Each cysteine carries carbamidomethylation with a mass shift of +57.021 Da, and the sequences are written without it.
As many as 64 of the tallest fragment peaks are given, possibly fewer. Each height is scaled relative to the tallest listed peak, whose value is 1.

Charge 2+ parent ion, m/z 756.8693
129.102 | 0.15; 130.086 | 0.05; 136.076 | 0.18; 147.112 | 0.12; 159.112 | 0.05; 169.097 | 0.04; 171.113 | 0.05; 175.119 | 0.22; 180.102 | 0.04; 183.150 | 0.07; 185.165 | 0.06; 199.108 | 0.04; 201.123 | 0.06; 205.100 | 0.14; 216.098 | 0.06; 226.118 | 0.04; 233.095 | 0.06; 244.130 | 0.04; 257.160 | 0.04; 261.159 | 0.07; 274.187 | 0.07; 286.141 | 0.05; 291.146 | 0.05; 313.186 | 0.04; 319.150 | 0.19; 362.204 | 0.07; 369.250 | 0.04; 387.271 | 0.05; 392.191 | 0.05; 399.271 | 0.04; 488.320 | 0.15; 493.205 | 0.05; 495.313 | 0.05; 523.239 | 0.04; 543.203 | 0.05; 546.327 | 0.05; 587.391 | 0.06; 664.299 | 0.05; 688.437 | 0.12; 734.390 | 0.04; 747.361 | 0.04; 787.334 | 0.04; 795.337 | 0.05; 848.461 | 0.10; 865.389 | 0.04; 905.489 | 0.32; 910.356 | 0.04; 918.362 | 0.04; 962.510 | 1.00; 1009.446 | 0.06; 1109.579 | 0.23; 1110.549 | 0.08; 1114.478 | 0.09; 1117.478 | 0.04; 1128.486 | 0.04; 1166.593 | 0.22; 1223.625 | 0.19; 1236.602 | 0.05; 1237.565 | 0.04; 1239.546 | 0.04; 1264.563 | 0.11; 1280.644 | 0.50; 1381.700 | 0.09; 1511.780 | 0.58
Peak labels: y1+ at 175.119; y2+ at 274.187; y3+ at 387.271; y4+ at 488.320; y5+ at 587.391; y6+ at 688.437; y7+ at 848.461; y8+ at 905.489; y9+ at 962.510; y10+ at 1109.579; y11+ at 1166.593; y12+ at 1223.625; y13+ at 1280.644; y14+ at 1381.700; b2+ at 233.095; b13+ at 1239.546; y2-NH3+ at 257.160; a2+ at 205.100; int. TV at 201.123; int. TGG at 216.098
Best candidate: MTGGGFGGCTVTLVR [almost certain]
Molecular formula: C63H105N19O20S2
Theoretical neutral mass: 1511.7225 Da
Explained intensity: 54%
Cleavages seen: 14 of 14
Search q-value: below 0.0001
Order taken from the database: none

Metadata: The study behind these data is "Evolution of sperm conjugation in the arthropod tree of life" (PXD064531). Conditions of this sample: organism: Cuerna striata; material: spermatostyles (pooled from several males); extract: SDS-PAGE gel slice, in-gel tryptic digest; fraction: gel slice 4. The digestion used trypsin. For these measurements the instrument was Orbitrap Fusion Lumos.